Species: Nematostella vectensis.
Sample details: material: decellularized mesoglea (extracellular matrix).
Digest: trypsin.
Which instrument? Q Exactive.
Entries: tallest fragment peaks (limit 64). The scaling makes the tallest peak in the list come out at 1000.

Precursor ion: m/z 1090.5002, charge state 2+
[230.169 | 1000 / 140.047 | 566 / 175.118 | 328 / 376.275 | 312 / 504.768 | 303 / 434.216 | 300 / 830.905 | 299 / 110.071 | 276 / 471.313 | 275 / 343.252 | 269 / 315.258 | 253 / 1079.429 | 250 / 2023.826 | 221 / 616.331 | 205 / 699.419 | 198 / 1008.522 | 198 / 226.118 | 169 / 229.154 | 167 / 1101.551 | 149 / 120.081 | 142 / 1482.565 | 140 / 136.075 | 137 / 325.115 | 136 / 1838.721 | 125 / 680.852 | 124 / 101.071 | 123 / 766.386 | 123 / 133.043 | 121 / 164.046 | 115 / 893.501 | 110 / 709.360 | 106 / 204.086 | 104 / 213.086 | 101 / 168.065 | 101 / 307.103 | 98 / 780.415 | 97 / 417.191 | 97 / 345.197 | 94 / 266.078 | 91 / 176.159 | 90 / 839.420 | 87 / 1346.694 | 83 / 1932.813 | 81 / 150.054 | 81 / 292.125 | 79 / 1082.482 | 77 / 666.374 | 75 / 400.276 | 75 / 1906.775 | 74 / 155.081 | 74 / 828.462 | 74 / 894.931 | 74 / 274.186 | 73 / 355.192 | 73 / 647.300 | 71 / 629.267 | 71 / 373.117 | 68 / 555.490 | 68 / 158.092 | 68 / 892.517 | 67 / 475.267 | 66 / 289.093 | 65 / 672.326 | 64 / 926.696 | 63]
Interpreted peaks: 230.169: whole tag, 175.118: y1, 434.216: y3, 471.313: b3, 343.252: b1, 315.258: a1, 1079.429: y8, 699.419: b5, 1101.551: b9, 133.043: Imm-C(cam), 417.191: y3-NH3, 400.276: b2, 828.462: b6, 274.186: y2, 629.267: y5-NH3, 373.117: C[Carbamidomethyl]PD internal, 158.092: y1-NH3
Candidate: [TMT6plex]-IGAIDETGDSWC[Carbamidomethyl]PDC[Carbamidomethyl]VR
Probability: 99%
Calculated mass: 2178.9877 Da; Precursor mass error: -0.8 ppm; Explained intensity: 37%; Bonds covered: 9 of 16; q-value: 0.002; From protein: Thioredoxin domain-containing protein 17 (NEMVEDRAFT_v1g165587, A7S2D0); Location: 33-49; Protein's organism: Nematostella vectensis; Peptide ends: one end was not made by the enzyme